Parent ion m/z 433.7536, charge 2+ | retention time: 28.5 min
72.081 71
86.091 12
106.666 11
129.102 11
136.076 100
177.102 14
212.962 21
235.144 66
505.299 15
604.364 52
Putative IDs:
1) VYVTSVAK 90%
Modified residues: none
Matched intensity: 84%
Cleavages seen: 2 of 7
Ions assigned:
72.081 71 immonium V
86.091 12 ?
106.666 11 ?
129.102 11 y1-H2O
136.076 100 immonium Y
177.102 14 ?
212.962 21 ?
235.144 66 a2
505.299 15 y5
604.364 52 y6

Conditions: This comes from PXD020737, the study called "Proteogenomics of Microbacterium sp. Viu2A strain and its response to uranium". The sample was taken from Microbacterium sp. The sample: strain: Viu2A. Cleaved with trypsin. The mass spectrometer was Q Exactive HF.